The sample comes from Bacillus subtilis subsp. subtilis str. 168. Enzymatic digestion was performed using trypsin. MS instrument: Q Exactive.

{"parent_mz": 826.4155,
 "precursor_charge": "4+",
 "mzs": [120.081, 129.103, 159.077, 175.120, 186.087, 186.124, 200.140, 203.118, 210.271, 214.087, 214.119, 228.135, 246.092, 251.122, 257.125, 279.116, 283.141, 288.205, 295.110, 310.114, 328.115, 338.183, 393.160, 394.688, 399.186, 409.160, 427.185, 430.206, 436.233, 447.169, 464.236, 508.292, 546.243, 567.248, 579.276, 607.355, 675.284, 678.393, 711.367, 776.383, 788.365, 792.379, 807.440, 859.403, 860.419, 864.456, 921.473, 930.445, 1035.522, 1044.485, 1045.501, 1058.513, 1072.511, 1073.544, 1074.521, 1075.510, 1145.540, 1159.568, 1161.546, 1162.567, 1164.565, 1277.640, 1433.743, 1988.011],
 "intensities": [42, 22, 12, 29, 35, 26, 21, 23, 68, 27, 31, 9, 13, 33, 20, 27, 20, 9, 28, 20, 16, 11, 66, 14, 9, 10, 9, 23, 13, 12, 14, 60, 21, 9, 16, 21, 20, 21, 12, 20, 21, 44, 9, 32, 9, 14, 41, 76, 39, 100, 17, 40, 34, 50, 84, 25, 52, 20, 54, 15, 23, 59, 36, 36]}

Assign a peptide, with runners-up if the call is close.
DGHHVELAANIGTPDDVKGVLENGGEAVGLYR
Reliability: 99%

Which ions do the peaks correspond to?
1044.485 b10 | 930.445 b9 | 508.292 y4 | 1277.640 y12 | 1073.544 y21++ | 921.473 y9 | 1035.522 y10 | 1988.011 y19 | 1433.743 y14 | 186.087 int. AN | 859.403 b8 | 175.120 y1 | 186.124 int. KG | 430.206 b8++ | 1164.565 y11 | 546.243 b5 | 607.355 y5 | 200.140 int. NI-CO | 788.365 b7 | 678.393 y6 | 675.284 b6 | 257.125 int. AAN | 310.114 b3 | 328.115 int. PDD | 864.456 y8 | 394.688 b7++ | 159.077 int. GT | 447.169 b4 | 338.183 y2 | 427.185 int. PDDV | 228.135 int. NI | 807.440 y7